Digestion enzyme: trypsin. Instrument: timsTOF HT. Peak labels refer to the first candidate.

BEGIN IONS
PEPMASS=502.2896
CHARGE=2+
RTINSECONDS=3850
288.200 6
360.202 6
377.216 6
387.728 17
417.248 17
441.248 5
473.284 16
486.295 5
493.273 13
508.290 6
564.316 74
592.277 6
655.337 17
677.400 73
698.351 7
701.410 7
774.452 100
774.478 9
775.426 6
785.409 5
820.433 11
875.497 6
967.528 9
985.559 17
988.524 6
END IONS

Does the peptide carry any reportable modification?
Nope.

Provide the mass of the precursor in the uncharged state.
1002.565 Da = 2 × (m/z − 1.00728).

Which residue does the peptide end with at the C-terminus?
Arginine, symbol R.

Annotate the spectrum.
[(288.200, "y2 +LR"), (417.248, "y3 +E"), (564.316, "y4 +F"), (677.400, "y5 +L"), (774.452, "y6 +P"), (387.728, "y6(2+)"), (875.497, "y7 +T"), (698.351, "b6-H2O"), (493.273, "prec-H2O(2+)")]

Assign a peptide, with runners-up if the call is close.
QTPLFELR (90%)

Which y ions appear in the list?
y2, y3, y4, y5, y6 and y7.

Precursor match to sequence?
The calculated m/z equals 502.2822; accordingly, the error equals +14.7 ppm.

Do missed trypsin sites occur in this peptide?
It has none.